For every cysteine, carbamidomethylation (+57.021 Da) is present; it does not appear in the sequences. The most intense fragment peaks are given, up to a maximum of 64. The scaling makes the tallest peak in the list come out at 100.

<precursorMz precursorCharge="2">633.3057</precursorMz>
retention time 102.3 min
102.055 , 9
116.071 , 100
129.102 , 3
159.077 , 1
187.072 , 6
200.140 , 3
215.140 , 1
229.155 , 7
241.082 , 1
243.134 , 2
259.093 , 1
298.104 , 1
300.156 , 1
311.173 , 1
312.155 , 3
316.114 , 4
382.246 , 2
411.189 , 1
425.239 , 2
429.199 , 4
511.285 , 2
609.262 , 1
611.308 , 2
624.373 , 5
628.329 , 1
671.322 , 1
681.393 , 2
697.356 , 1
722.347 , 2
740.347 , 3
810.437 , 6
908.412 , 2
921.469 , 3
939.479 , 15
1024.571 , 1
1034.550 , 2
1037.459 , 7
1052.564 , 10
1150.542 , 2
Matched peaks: y1 (116.07); y2 (229.16); b2 (200.14); b5 (609.26); b6 (722.35); b8 (908.41); b9 (1037.46); b10 (1150.54); b4-H3PO4 (382.25); b5-H3PO4 (511.29); b6-H3PO4 (624.37); b7-H3PO4 (681.39); b8-H3PO4 (810.44); b9-H3PO4 (939.48); b10-H3PO4 (1052.56); GE-CO internal (159.08); GE internal (187.07); IE-CO internal (215.14); EE-H2O internal (241.08); IE internal (243.13); EE internal (259.09); GEE-H2O internal (298.10); ELG internal (300.16); GEE internal (316.11); ELGE internal (429.20); immonium E (102.06)
Peptide matches:
1. AKS(ph)IELGEELP | 99%
Mods: phosphorylation on S3; Formula: C52H89N12O22P; Monoisotopic mass: 1264.5952 Da; Cleavages seen: 6 of 10; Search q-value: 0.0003; Neutral mass: 1264.597 Da

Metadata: The sample was prepared from Caenorhabditis elegans. Experimental condition: material: whole animals, neuronal proteins labelled by TurboID; genotype: pan-neuronal pkc-1(A160E) gain of function; pan-neuronal TurboID; time: young adult; extract: streptavidin-enriched proteins, phosphopeptides. Digestion was done with trypsin. Peptides were fragmented with HCD and the spectra were recorded on Q Exactive HF.